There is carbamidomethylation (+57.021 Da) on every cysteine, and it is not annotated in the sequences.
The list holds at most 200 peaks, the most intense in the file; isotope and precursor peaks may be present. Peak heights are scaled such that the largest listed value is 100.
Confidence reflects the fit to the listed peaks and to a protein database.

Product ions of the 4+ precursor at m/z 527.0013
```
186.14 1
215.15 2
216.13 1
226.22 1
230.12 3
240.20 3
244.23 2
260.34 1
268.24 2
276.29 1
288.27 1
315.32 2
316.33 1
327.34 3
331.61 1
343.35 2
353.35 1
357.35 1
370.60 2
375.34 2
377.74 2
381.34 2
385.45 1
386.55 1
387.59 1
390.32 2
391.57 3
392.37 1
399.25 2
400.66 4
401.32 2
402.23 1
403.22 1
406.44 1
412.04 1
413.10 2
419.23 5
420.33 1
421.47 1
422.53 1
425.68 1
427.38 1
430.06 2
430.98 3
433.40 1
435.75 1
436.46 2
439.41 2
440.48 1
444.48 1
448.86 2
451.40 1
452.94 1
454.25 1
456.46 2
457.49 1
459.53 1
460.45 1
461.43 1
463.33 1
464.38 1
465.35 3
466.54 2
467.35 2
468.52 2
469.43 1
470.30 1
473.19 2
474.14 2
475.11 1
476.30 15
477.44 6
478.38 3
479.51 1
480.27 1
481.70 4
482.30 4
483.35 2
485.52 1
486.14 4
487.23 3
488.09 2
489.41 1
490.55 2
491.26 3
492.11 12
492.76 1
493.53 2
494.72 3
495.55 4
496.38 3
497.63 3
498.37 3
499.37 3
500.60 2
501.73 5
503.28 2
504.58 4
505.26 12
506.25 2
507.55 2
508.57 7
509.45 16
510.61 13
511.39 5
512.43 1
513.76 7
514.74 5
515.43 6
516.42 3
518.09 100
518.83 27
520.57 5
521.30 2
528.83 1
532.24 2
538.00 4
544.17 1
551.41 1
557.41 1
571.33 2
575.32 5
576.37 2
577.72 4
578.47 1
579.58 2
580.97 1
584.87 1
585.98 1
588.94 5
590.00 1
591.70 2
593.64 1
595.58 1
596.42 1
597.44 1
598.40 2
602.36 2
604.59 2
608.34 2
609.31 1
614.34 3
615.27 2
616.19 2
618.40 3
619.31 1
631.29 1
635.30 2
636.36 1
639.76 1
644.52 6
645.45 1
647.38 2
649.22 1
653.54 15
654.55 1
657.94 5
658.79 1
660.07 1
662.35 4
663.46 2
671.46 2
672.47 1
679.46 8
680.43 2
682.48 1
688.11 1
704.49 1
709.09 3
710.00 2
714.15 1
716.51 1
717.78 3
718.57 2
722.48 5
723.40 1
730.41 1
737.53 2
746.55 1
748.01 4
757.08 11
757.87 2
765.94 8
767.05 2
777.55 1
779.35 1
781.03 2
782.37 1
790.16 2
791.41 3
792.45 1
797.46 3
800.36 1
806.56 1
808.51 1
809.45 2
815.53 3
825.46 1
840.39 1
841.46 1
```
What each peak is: 476.30 y4, 575.32 y5 +V, 662.35 y6 +S, 791.41 y7 +E, 653.54 y11 2+, 614.34 b6, 765.94 b14 2+, 492.11 y13-H2O 3+, 757.08 b14-H2O 2+, 477.44 y4 isotope, 576.37 y5 isotope, 663.46 y6 isotope, 792.45 y7 isotope
Top candidate: KGEPDSGEEEKQESVTVEK
Certainty: 0.99
Elemental formula: C86H141N23O38 | Intensity explained: 14% | Backbone bonds with an ion: 6 of 18 | Measured neutral mass: 2103.976 Da | Residues whose order the peaks leave open: K1-S6, G7-E8, E9-Q12, T16-K19

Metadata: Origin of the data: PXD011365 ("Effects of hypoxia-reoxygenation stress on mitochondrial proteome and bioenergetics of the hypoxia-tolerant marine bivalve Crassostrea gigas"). Material from Magallana gigas was analysed. Recorded for this sample: material: gill mitochondria; extract: phosphoprotein-enriched mitochondrial proteins. Proteolysis: trypsin. Fragment m/z values are accurate only to about 0.5.